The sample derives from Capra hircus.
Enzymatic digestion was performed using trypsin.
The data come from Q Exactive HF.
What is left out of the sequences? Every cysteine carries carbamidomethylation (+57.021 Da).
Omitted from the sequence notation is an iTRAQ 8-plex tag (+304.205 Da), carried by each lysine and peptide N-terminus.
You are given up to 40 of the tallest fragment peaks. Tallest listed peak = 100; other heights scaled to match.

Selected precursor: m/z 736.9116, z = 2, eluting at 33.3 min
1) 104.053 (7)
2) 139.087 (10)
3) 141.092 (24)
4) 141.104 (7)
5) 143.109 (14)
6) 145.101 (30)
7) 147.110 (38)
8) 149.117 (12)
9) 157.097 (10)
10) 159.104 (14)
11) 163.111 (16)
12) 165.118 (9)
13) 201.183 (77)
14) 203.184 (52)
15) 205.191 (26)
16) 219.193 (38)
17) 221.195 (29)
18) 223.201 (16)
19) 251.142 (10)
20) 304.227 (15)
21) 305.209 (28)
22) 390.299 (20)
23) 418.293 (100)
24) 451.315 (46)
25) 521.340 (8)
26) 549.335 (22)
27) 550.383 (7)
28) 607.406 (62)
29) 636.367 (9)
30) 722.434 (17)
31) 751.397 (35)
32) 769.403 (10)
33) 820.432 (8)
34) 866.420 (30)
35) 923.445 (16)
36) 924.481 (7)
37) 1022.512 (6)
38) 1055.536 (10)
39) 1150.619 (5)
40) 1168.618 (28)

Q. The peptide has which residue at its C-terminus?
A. K = lysine.

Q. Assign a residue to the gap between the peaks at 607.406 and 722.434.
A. The gap amounts to 115.028; the matching residue is asparagine (N) with deamidation at residue mass 115.027.

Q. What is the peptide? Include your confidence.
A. {"LMSDN[+0.9840]GVK": "99%"}

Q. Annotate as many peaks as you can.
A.
mz,ion
451.315,y1
550.383,y2
607.406,y3
722.434,y4
924.481,y6
1055.536,y7
418.293,b1
549.335,b2
636.367,b3
751.397,b4
866.420,b5
923.445,b6
1022.512,b7
820.432,y5-NH3
390.299,a1
521.340,a2
157.097,int. GV
104.053,M immonium
305.209,intact tag

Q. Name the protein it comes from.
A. Succinate--CoA ligase [GDP-forming] subunit beta, mitochondrial (SUCLG2, A0A8C2PFA7), residues 48 to 55; it is shared, with other genes numbering 1.

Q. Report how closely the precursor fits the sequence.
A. m/z calculated: 736.9156. Resulting error: -5.4 ppm.

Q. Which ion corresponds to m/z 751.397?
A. What appears at m/z 751.397 is b4, namely the first 4 residues (LMSD), charge 1+.

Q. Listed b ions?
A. b1, b2, b3, b4, b5, b6 and b7.